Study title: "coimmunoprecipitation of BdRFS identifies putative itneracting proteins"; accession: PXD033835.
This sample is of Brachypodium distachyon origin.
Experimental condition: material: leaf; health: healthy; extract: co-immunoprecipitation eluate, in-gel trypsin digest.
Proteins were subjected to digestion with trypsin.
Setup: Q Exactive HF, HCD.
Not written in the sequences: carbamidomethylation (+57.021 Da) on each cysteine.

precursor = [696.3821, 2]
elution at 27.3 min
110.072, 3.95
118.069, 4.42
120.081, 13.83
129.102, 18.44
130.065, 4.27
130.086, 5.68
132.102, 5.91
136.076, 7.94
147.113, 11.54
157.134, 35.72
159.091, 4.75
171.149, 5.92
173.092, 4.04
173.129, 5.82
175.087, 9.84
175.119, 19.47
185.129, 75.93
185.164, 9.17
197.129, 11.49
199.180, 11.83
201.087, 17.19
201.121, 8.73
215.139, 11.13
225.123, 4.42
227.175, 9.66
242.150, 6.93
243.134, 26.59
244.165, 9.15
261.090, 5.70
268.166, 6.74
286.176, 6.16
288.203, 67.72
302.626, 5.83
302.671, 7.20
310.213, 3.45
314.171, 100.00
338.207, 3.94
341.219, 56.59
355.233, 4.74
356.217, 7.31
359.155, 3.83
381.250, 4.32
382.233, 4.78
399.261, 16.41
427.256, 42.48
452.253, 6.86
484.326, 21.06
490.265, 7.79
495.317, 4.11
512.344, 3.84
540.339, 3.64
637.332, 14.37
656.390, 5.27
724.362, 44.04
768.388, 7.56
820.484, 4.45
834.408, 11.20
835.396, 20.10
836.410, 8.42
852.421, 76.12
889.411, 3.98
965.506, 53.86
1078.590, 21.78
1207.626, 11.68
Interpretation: LAELIQSFSDLR
Posterior probability: 99%
PTMs: none
Monoisotopic mass: 1390.7456 Da
Precursor error: +2.9 ppm
Backbone bonds with an ion: 9 of 11
Protein match: Uncharacterized protein (LOC100836593, A0A0Q3RIE6)
Protein positions: 173-184
Taxon: Brachypodium distachyon
Fragment annotation:
ion	m/z
F immonium	120.081
a2	157.134
internal-AE-CO	173.092
y1	175.119
b2	185.129
internal-LI-CO	199.180
internal-AE	201.087
internal-EL-CO	215.139
internal-EL-H2O	225.123
internal-LI	227.175
internal-IQ	242.150
internal-EL	243.134
a3	286.176
y2	288.203
b3	314.171
internal-ELI-H2O	338.207
internal-LIQ	355.233
internal-ELI	356.217
a4	399.261
b4	427.256
y4	490.265
a5	512.344
b5	540.339
y5	637.332
y6	724.362
y7-H2O	834.408
y7-NH3	835.396
y7	852.421
y8	965.506
y9	1078.590
y10	1207.626